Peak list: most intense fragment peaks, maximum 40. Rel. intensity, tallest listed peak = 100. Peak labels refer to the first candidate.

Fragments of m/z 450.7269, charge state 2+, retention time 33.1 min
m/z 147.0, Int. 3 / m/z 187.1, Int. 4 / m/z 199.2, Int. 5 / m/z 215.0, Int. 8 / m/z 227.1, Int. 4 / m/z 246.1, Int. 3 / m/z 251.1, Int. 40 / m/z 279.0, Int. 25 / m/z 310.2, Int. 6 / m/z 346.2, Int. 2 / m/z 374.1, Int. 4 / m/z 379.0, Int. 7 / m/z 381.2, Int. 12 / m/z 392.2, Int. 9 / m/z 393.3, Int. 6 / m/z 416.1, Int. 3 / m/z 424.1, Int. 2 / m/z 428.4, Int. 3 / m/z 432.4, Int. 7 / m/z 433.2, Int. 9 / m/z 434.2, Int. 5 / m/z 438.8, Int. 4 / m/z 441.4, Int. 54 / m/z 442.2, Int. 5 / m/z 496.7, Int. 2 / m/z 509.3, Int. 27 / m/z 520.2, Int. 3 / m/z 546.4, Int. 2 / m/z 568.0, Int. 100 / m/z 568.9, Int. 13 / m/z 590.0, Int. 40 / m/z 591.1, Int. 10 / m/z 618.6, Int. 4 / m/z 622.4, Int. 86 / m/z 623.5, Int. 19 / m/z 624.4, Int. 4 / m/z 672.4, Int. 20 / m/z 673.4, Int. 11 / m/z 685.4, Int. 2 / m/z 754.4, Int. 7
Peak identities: 147.0 -> y1 | 310.2 -> y2 | 381.2 -> y3 | 509.3 -> y4 | 622.4 -> y5 | 279.0 -> b2 | 392.2 -> b3 | 520.2 -> b4 | 754.4 -> b6 | 251.1 -> a2 | 441.4 -> prec-H2O++ | 623.5 -> y5 isotope
Call: DYLQAYK
Certainty: 99%
Molecular formula: C42H61N9O13 | Calculated monoisotopic mass: 899.4389 Da | Mass error: +0.4 ppm | Backbone bonds with an ion: 5 of 6 | Measured neutral mass: 899.439 Da | Residues the ladder does not order: D1-Y2

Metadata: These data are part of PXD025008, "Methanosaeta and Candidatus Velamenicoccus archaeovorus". Recorded for this sample: run type: fraction series; organism: Methanosaeta and Candidatus Velamenicoccus archaeovorus (enrichment culture); material: cells; medium: methanogenic medium with limonene as carbon source; extract: 10 000 S pellet (10kS cells); fraction: gel slice 01. The digest was prepared with trypsin. The spectra come from LTQ Orbitrap Velos, and fragmentation was by CID. Fragment m/z values are accurate only to about 0.5.